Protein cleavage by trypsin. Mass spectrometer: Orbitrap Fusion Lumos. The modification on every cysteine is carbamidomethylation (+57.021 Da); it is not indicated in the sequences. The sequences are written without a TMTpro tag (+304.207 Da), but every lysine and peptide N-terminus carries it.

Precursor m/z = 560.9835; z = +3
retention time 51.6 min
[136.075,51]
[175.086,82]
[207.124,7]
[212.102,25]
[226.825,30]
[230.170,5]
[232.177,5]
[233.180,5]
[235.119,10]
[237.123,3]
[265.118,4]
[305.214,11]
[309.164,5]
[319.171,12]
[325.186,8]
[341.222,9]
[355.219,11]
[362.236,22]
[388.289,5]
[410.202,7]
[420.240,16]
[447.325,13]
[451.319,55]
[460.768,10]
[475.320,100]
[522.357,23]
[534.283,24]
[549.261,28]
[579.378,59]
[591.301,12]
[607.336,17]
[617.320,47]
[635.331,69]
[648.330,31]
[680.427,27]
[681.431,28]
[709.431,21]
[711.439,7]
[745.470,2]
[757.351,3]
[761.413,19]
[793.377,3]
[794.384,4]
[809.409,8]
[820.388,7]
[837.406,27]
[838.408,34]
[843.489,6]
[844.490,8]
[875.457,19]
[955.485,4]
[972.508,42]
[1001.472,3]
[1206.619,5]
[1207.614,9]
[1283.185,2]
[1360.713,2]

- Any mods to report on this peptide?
  Modifications to report: none.

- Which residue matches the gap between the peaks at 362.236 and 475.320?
  Gap of 113.084 observed, consistent with residue mass 113.084 for leucine or isoleucine (L/I).

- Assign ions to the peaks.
  319.171 y3 +SGR, 549.261 y5 +TE, 648.330 y6 +V, 761.413 y7 +I, 875.457 y8 +N, 972.508 y9 +P, 1206.619 y11 +PH, 362.236 b1 +G, 475.320 b2 +I, 709.431 b4 +PH, 355.219 b4++, 460.768 b6++ +PN, 955.485 y9-NH3, 447.325 a2, 681.431 a4, 325.186 int. PNI, 305.214 tag ion

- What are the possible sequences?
  GIPHPNIVTESGR, 0.99

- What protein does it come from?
  Biosynthetic arginine decarboxylase (speA, Q6MQU4), residues 353 to 365.

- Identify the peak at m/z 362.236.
  m/z: 362.236 | Ion: b1 | Description: the first residue (G), charge 1+